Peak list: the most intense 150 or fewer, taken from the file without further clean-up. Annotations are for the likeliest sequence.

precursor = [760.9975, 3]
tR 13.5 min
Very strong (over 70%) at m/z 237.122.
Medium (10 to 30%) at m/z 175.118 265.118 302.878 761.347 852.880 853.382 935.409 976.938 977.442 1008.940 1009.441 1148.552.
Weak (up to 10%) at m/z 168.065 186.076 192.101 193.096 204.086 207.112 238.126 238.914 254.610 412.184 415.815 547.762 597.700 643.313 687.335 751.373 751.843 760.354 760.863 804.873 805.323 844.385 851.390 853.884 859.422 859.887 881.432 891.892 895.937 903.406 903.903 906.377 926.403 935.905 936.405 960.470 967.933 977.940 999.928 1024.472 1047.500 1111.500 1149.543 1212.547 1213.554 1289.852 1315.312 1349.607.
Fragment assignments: 175.118 (y1 +R), 751.373 (y7), 1024.472 (y10 +TGD), 1111.500 (y11 +S), 1212.547 (y12 +T), 1349.607 (y13 +H), 804.873 (y16++ +TSA), 891.892 (y17++ +C(pam)), 935.409 (y18++ +S), 1008.940 (y19++ +F), 265.118 (b2 +TY), 412.184 (b3 +F), 859.422 (y9-CH4SO), 960.470 (y10-CH4SO), 1047.500 (y11-CH4SO), 1148.552 (y12-CH4SO), 859.887 (y17-CH4SO++), 903.406 (y18-CH4SO++), 926.403 (y18-H2O++), 976.938 (y19-CH4SO++), 999.928 (y19-H2O++), 237.122 (a2), 238.126 (a2 isotope), 903.903 (y18-CH4SO++ isotope), 935.905 (y18++ isotope), 936.405 (y18++ 2nd isotope), 977.442 (y19-CH4SO++ isotope), 977.940 (y19-CH4SO++ 2nd isotope), 1009.441 (y19++ isotope), 1213.554 (y12 isotope)
Possible sequences:
  TYFSC(pam)TSAHTSTGDGTAM(ox)VTR - 0.90
Modified residues: propionamide on C5 and oxidation on M18; Calculated monoisotopic mass: 2279.9787 Da; Error: -3.5 ppm; Share of listed intensity explained: 64%; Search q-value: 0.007; Neutral mass: 2279.971 Da

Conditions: The sample was prepared from Mus musculus. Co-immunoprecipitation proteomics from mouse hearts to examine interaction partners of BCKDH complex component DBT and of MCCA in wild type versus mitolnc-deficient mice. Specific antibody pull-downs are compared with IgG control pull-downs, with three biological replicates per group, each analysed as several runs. Experimental condition: treatment: anti-MCCA antibody pull-down. Digestion was done with trypsin. The instrument in this experiment was Q Exactive; ions were fragmented by HCD.